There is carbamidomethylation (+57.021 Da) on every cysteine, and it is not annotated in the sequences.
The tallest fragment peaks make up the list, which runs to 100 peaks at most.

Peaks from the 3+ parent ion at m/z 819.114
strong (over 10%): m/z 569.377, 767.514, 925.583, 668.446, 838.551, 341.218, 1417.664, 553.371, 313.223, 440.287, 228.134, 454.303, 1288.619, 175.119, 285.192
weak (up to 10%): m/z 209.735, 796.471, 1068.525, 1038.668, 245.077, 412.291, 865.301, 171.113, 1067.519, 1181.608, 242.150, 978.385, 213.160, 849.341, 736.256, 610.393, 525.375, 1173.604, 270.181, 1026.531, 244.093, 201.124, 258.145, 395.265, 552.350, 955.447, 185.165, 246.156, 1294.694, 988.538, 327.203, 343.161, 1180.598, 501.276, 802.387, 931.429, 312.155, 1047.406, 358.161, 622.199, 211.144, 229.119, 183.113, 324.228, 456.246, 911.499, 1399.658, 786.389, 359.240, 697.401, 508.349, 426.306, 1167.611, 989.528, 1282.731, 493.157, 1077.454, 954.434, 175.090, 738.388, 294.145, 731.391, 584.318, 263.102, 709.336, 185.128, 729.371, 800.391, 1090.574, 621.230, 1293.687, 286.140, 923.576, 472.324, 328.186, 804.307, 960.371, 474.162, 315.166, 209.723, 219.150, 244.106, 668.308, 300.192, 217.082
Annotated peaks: y5+ = 569.377, y7+ = 767.514, y9+ = 925.583, y6+ = 668.446, y8+ = 838.551, b4+ = 341.218, b13+ = 1417.664, b6+ = 553.371, a4+ = 313.223, b5+ = 440.287, b3+ = 228.134, b12+ = 1288.619, y1+ = 175.119, y5++ = 285.192, b8+ = 796.471, y10+ = 1038.668, int DE = 245.077, a5+ = 412.291, b2+ = 171.113, int AGI = 242.150, int IV = 213.160, b7+ = 610.393, a6+ = 525.375, b11+ = 1173.604, int GIV = 270.181, b10+ = 1026.531, int LS = 201.124, int SAV = 258.145, int PLLA = 395.265, y5-NH3+ = 552.350, int IV-CO = 185.165, y2+ = 246.156, int DEL = 358.161, int PL = 211.144, int LS-H2O = 183.113, int PLL = 324.228, b9+ = 911.499, b13-H2O+ = 1399.658, y3+ = 359.240, y12+ = 1282.731, int DDFD = 493.157, int DF = 263.102, int LA = 185.128, y4+ = 472.324, int GWDD = 474.162, int GW = 244.106, int DE-CO = 217.082
Best candidate: VAGIVLGWDDFDELSAVVPLLAR (0.99)
Calculated monoisotopic mass: 2454.3159 Da
Share of listed intensity explained: 75%
Protein: Phosphogluconate dehydratase (edd2, Q0JY25)
Protein positions: 315-337
Taxon: Cupriavidus necator
Neutral mass: 2454.320 Da
Order not shown by the fragments: V1-A2

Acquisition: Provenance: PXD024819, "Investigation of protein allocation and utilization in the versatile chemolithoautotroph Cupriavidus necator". organism=Cupriavidus necator H16. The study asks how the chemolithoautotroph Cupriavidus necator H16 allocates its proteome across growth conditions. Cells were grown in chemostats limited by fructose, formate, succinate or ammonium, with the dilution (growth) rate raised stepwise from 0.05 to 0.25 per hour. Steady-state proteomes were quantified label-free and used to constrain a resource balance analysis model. Recorded for this sample: strain: H16 (DSM 428); genome: GCA_000009285.2; material: whole cells; setting: chemostat steady state; medium: minimal medium, ammonium limitation (fructose carbon source); dilution rate: 0.20 per hour. Cleaved with trypsin. The peptide ions were fragmented by HCD; the mass spectrometer was Q Exactive HF.